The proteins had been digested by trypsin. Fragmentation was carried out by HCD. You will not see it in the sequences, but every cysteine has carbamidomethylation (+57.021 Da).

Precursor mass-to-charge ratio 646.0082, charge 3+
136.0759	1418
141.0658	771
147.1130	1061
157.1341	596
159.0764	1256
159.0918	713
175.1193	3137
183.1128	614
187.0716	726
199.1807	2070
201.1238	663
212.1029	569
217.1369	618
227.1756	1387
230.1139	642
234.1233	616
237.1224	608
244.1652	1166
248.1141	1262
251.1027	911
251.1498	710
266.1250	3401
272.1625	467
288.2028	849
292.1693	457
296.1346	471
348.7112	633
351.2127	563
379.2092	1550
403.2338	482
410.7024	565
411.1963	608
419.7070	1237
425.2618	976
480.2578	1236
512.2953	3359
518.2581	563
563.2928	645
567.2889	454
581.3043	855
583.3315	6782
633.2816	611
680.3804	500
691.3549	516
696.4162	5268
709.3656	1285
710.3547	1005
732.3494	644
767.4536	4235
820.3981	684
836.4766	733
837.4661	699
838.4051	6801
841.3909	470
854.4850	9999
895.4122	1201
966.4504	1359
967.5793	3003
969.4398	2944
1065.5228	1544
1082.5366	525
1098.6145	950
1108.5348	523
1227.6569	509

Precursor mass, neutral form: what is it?
The expression (m/z − 1.00728) × 3 evaluates to 1935.003 Da.

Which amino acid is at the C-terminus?
Arginine (R)

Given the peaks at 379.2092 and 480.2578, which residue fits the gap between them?
Subtraction gives 101.0486, which matches the residue mass of threonine (T) (101.0477).

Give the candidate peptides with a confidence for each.
GAHLTTQEMLSALASHIR (very high)

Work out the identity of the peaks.
175.1193 = y1 +R, 288.2028 = y2 +I, 425.2618 = y3 +H, 512.2953 = y4 +S, 583.3315 = y5 +A, 292.1693 = y5^2, 696.4162 = y6 +L, 348.7112 = y6^2, 767.4536 = y7 +A, 854.4850 = y8 +S, 1098.6145 = y10 +ML, 1227.6569 = y11 +E, 266.1250 = b3 +GAH, 379.2092 = b4 +L, 480.2578 = b5 +T, 581.3043 = b6 +T, 709.3656 = b7 +Q, 838.4051 = b8 +E, 419.7070 = b8^2, 969.4398 = b9 +M, 1082.5366 = b10 +L, 836.4766 = y8-18, 837.4661 = y8-17, 248.1141 = b3-18, 563.2928 = b6-18, 691.3549 = b7-18, 820.3981 = b8-18, 410.7024 = b8-18^2, 411.1963 = b8-17^2, 351.2127 = a4, 141.0658 = internal SA-18, 159.0764 = internal SA, 183.1128 = internal LS-18, 201.1238 = internal LS, 212.1029 = internal TQ-18, 230.1139 = internal TQ, 251.1498 = internal HL, 272.1625 = internal LSA, 296.1346 = internal ASH